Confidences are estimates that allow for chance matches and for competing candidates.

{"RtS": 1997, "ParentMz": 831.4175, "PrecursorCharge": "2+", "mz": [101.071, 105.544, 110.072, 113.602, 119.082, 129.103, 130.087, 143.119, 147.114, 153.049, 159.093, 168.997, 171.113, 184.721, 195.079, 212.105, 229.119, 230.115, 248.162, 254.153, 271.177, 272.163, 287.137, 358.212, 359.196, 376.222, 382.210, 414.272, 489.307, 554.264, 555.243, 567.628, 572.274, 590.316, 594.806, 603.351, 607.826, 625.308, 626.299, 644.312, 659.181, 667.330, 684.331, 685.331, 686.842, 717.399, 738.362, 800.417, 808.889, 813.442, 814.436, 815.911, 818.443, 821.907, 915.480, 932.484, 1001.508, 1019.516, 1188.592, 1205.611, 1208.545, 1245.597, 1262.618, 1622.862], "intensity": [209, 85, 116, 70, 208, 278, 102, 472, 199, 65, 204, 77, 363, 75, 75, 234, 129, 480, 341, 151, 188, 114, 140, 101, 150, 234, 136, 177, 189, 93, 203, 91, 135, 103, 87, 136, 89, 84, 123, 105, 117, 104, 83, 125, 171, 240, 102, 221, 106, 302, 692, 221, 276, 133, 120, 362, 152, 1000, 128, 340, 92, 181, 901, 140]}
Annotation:
- 147.11: y1
- 248.16: y2
- 376.22: y3
- 489.31: y4
- 603.35: y5
- 717.40: y6
- 818.44: y7
- 932.48: y8
- 1019.52: y9
- 1262.62: y11
- 171.11: b2
- 272.16: b3
- 129.10: y1-H2O
- 130.09: y1-NH3
- 358.21: y3-H2O
- 359.20: y3-NH3
- 1001.51: y9-H2O
- 1245.60: y11-NH3
- 686.84: y12-H2O²⁺
- 254.15: b3-H2O
- 382.21: b4-H2O
- 625.31: b6-H2O
- 626.30: b6-NH3
- 143.12: a2
- 212.11: TQ-H2O internal
- 230.12: TQ internal
- 287.14: TQG internal
- 101.07: Q immonium
- 159.09: W immonium
Proposed peptide: GLTQGWSNTNNLQTK (0.99)
PTMs: none | Chemical formula: C70H112N22O25 | Calculated mass: 1660.8169 Da | Precursor error: +2.1 ppm | Cleavages seen: 12 of 14 | Species: Saccharomyces cerevisiae | Cleavage: one end was not made by the enzyme | Order not shown by the fragments: G1-L2, G5-W6

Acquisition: Sample organism: Saccharomyces cerevisiae. Sample conditions: material: mitochondria; genotype: wild type; method: Orbitrap Exploris 480, DDA positive mode. The digesting enzyme was trypsin. Spectra were acquired by HCD fragmentation.